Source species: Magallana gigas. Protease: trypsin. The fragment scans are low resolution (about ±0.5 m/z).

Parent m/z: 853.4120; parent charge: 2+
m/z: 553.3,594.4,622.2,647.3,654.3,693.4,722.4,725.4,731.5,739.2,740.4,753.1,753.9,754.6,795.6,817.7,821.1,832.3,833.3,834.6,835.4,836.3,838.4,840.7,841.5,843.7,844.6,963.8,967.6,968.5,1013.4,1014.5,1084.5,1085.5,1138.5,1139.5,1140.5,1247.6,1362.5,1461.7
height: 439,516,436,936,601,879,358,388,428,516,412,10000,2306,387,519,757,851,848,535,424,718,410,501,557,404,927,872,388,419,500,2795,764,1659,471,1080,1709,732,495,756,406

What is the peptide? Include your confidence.
1. LMVDYAYPVTSFDGK - 99%

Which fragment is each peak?
- 1013.4: y9
- 1084.5: y10
- 693.4: b6
- 832.3: y8-H2O
- 1014.5: y9 isotope
- 1362.5: y12
- 654.3: y6
- 594.4: a5
- 838.4: b7-H2O
- 1247.6: y11
- 1085.5: y10 isotope
- 553.3: y5
- 622.2: b5
- 731.5: y13^2
- 1461.7: y13

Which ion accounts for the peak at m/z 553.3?
Peak m/z 553.3 -> y5: the last 5 residues (SFDGK), charge 1+.